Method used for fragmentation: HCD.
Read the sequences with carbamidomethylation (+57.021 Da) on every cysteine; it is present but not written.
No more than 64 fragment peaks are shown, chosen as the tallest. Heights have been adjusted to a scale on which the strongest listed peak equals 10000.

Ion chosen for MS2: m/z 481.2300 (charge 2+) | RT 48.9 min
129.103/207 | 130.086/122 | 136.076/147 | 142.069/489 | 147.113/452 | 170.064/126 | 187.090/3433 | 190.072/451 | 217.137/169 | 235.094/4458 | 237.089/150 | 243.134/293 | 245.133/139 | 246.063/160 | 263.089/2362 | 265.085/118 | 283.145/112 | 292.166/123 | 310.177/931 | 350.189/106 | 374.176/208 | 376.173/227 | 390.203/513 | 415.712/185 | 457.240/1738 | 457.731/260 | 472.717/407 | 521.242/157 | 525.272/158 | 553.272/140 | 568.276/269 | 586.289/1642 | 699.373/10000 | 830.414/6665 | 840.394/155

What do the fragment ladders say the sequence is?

From precursor m/z 481.2300 and charge 2+, the neutral mass comes to 960.445 Da.

Reading the y ions from the C-terminus, with water plus a proton (19.018) as the start:
y1 147.113: +128.095 = K
y2 310.177: +163.064 = Y
y4 586.289: +276.112 = perhaps E + F (order unknown)
y5 699.373: +113.084 = L/I
y6 830.414: +131.041 = M
Spacing between the final y ion and MH+: 131.04 = M

From a start of one proton (1.007), the b ions read from the N-terminal end:
b2 263.089: +262.082 = perhaps D + F, or D + M(+15.99), or M + M (order unknown)
b3 376.173: +113.084 = L/I

Result: MML<gap 276.112>YK, incomplete where a mass is shown. L stands for leucine or isoleucine, which have the same mass.

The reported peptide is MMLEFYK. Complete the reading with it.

EF weighs 276.111, for the gap of 276.112.
Calculated mass 960.445 Da; observed 960.445 Da.

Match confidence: very high, 99%
Ions assigned:
147.113: y1+
310.177: y2+
586.289: y4+
699.373: y5+
350.189: y5++
830.414: y6+
415.712: y6++
263.089: b2+
376.173: b3+
129.103: y1-H2O+
130.086: y1-NH3+
292.166: y2-H2O+
568.276: y4-H2O+
235.094: a2+
472.717: parent-NH3++
217.137: int ML-CO
243.134: int LE
245.133: int ML
374.176: int MLE
390.203: int LEF
521.242: int MLEF
136.076: immonium Y